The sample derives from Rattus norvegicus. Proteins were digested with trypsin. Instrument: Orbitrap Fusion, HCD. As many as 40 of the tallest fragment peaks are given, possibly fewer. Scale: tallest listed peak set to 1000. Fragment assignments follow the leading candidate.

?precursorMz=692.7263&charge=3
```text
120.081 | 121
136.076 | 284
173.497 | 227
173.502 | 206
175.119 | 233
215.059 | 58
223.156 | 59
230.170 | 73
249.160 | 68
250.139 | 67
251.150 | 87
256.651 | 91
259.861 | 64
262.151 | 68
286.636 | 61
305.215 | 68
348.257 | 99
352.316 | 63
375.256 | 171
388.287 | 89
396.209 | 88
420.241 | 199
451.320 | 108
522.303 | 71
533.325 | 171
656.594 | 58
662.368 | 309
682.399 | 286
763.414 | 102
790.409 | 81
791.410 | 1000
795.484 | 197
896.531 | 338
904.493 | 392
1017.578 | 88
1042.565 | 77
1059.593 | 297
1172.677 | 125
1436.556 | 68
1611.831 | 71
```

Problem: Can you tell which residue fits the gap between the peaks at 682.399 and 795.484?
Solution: Gap: 113.085 | Match: leucine or isoleucine (L/I) | Residue mass: 113.084

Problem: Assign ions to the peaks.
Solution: 175.119 [y1]; 262.151 [y2]; 256.651 [y4(2+)]; 682.399 [y6]; 795.484 [y7]; 896.531 [y8]; 1059.593 [y9]; 1172.677 [y10]; 420.241 [b1]; 533.325 [b2]; 662.368 [b3]; 791.410 [b4]; 904.493 [b5]; 1017.578 [b6]; 1042.565 [y9-17]; 763.414 [a4]; 223.156 [int. LH-28]; 251.150 [int. LH]; 136.076 [immonium Y]; 305.215 [intact tag]

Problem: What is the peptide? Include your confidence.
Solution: {"[+304.2071]-DLEEILYTLGLHLSR": 0.99}

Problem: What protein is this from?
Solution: Cell division cycle and apoptosis regulator protein 1 (Ccar1, D4A2P1), residues 950 to 964 (shared; other genes: 1).

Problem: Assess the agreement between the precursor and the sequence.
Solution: Using the theoretical m/z of 692.7269, one obtains an error of -0.8 ppm.

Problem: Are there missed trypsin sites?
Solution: The peptide contains none.

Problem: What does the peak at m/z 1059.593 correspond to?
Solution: The identity of the m/z 1059.593 peak is y9: the last 9 residues (YTLGLHLSR), charge 1+.